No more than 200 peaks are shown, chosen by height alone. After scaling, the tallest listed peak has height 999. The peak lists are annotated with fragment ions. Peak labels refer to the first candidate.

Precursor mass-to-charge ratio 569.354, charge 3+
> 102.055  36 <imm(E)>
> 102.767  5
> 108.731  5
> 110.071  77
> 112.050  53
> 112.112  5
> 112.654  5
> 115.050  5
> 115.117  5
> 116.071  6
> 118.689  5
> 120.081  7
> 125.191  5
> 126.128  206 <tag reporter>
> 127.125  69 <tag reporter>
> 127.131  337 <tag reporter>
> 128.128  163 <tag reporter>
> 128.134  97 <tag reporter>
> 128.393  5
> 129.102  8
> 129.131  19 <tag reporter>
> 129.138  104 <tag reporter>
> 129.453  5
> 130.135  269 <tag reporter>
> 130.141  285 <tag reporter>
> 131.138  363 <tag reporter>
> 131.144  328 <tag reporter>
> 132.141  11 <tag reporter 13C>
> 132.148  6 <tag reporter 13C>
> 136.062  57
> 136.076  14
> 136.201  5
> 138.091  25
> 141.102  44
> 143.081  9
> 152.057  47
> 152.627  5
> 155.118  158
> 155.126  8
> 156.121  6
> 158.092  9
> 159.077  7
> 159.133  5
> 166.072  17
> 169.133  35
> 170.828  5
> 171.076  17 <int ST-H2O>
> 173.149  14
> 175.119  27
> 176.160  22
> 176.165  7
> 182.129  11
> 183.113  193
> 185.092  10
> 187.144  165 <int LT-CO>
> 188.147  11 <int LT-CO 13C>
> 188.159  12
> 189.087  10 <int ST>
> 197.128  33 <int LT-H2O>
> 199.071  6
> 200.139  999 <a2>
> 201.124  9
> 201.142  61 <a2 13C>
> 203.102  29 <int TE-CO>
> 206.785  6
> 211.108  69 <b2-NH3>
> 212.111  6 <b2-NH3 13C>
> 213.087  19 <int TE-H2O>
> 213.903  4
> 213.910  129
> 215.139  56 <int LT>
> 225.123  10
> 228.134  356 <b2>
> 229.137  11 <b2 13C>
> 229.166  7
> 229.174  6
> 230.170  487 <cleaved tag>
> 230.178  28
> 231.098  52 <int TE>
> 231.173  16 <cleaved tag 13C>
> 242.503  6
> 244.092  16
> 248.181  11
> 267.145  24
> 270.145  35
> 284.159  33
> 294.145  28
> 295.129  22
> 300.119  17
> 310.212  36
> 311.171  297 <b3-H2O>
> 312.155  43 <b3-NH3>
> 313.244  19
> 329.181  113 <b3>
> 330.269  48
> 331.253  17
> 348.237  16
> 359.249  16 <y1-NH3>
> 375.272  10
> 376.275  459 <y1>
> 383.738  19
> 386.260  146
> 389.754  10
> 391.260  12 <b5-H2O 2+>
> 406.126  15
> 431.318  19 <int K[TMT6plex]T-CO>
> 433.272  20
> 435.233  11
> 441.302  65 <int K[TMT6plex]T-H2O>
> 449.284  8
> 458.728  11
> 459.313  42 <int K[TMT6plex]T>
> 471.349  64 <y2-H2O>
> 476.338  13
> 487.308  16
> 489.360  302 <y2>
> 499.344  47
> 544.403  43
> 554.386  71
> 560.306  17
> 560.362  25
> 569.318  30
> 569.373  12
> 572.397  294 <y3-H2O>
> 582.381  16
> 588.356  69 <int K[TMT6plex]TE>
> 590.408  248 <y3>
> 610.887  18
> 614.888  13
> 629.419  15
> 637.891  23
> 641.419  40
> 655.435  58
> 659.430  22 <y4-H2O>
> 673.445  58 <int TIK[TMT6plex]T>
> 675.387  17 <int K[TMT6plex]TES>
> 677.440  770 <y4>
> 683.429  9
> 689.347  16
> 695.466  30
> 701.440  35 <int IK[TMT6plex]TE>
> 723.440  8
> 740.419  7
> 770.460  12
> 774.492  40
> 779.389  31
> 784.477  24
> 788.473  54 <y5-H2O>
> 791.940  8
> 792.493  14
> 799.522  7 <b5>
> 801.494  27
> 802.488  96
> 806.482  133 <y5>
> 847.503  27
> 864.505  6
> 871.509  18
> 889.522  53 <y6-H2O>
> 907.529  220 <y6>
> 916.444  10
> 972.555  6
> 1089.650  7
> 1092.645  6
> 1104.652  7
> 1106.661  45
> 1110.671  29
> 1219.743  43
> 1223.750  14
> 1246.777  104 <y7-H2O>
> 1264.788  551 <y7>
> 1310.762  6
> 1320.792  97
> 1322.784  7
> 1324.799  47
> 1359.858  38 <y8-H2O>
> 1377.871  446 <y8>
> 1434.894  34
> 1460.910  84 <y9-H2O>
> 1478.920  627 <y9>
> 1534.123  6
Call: NLTIK[TMT6plex]TESTLK[TMT6plex], confident
Modified residues: a TMT 6/10/11-plex tag on K5 and a TMT 6/10/11-plex tag on K11
Monoisotopic mass: 1705.0391 Da
Share of listed intensity explained: 77%
Bond coverage: 9 of 10
Order not fixed by the main ion series: N1-L2

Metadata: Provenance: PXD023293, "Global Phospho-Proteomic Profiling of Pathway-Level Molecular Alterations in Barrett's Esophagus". Organism(s): Homo sapiens. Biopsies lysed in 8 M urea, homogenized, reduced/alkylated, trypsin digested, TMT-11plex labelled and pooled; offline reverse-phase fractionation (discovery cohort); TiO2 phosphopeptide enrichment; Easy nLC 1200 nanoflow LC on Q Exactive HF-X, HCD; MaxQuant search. Sample conditions: material: esophageal biopsy; multiplexed: Barrett's esophagus, paired adjacent normal and non-Barrett's control biopsies. Peptides were produced with trypsin as the protease. What were the spectra measured on? Q Exactive HF-X. Multiply charged fragments may be listed at their singly charged m/z, since the data were charge-deconvoluted.